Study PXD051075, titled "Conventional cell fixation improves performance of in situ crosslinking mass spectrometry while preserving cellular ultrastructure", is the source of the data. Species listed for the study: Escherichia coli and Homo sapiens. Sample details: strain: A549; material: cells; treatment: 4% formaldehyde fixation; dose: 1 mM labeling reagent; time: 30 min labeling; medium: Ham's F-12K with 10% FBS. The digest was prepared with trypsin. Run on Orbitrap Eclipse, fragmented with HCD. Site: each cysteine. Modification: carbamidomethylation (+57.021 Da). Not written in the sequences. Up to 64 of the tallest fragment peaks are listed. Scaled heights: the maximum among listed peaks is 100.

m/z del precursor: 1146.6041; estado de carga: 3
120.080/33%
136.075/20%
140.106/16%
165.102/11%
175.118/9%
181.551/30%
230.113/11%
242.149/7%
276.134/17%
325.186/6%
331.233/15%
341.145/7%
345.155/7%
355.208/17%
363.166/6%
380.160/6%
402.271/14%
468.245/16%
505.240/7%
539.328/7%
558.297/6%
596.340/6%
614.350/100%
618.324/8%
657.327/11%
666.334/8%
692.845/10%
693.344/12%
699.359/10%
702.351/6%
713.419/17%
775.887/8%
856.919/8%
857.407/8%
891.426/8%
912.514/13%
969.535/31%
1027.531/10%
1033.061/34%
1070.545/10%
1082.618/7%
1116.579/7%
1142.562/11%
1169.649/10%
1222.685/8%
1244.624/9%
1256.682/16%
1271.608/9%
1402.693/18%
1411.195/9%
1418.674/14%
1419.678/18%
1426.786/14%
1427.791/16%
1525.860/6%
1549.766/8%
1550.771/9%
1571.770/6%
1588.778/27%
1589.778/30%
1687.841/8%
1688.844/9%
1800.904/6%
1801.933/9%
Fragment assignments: 331.233 [y2] | 402.271 [y3] | 614.350 [y5] | 713.419 [y6] | 912.514 [y8] | 969.535 [y9] | 1082.618 [y10] | 1169.649 [y11] | 1256.682 [y12] | 1426.786 [y14] | 1525.860 [y15] | 558.297 [b10(2+)] | 1244.624 [b11] | 666.334 [b12(2+)] | 1402.693 [b13] | 1549.766 [b14] | 856.919 [b15(2+)] | 596.340 [y5-H2O] | 657.327 [b12-H2O(2+)] | 692.845 [b13-H2O(2+)] | 693.344 [b13-NH3(2+)] | 891.426 [b16-H2O(2+)] | 242.149 [int LGA] | 325.186 [int QVP] | 345.155 [int FTN-H2O] | 363.166 [int FTN] | 468.245 [int PDAK[Propionyl]] | 120.080 [imm. F] | 136.075 [imm. Y] | 1427.791 [y14 iso1] | 1550.771 [b14 iso1]
Candidates:
#1 ASLDRPFTNLESAFYSIVGLSSLGAQVPDAK[Propionyl]K: 85%
#2 other: 15%
Molecular formula: C155H245N39O49 | Monoisotopic mass: 3436.7878 Da | From protein: Dolichyl-diphosphooligosaccharide--protein glycosyltransferase subunit 2 (RPN2, P04844) | Location: 39-70 | Measured neutral mass: 3436.790 Da